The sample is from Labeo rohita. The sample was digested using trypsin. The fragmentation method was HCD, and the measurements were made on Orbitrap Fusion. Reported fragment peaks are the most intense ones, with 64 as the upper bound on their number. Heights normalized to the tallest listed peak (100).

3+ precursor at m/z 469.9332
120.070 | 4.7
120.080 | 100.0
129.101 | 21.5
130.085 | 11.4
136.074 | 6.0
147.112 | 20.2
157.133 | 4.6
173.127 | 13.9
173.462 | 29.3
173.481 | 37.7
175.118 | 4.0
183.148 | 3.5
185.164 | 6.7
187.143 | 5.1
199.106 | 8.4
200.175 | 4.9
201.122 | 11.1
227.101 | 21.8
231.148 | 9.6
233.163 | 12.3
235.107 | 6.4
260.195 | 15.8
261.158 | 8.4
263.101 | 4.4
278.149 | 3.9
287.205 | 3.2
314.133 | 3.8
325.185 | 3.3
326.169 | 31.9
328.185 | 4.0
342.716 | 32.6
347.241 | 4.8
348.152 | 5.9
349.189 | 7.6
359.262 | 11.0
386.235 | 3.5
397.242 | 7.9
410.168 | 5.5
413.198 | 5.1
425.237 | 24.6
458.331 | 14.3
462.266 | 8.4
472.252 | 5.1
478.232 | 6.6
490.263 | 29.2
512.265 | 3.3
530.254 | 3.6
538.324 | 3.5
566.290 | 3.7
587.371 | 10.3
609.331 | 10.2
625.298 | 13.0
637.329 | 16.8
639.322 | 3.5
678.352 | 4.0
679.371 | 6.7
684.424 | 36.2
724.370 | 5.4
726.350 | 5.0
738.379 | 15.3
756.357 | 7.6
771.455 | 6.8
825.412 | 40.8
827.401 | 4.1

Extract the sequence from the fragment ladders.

The precursor at m/z 469.9332, charge 3+, has a neutral mass of 1406.778 Da.

y series from the C-terminal end, starting value H2O + H+ (19.018):
y1 147.112: +128.094 = K
y2 260.195: +113.083 = L/I
y3 359.262: +99.067 = V
y4 458.331: +99.069 = V
y5 587.371: +129.040 = E
y6 684.424: +97.053 = P
y7 771.455: +87.031 = S
The whole peptide (MH+) lies 636.33 above the last y ion, matching an open gap

For the b series, read from the N-terminus and start from a proton (1.007):
b(n) 490.263: +489.256 = an open gap
b(n) 637.329: +147.066 = F

What the steps support is <gap 489.256>FSPEVVLK; they leave the rest open. L = Leu or Ile.

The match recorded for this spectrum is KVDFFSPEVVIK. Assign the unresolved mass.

489.256 = KVDF (calculated 489.259)
Calculated mass 1406.781 Da; observed 1406.778 Da.

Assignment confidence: 99%
Annotation: 120.08 -> imm F, 129.10 -> y1-H2O, 130.09 -> y1-NH3, 147.11 -> y1, 199.11 -> internal-PE-CO, 200.18 -> a2, 227.10 -> internal-PE, 235.11 -> internal-FS, 260.20 -> y2, 263.10 -> internal-DF, 314.13 -> internal-SPE, 325.19 -> b3-H2O, 326.17 -> b3-NH3, 328.19 -> internal-EVV, 342.72 -> y6^2, 359.26 -> y3, 386.24 -> y7^2, 410.17 -> internal-DFF, 413.20 -> internal-SPEV, 425.24 -> internal-PEVV, 458.33 -> y4, 462.27 -> a4, 472.25 -> b4-H2O, 490.26 -> b4, 566.29 -> b10-NH3^2, 587.37 -> y5, 609.33 -> a5, 637.33 -> b5, 684.42 -> y6, 771.46 -> y7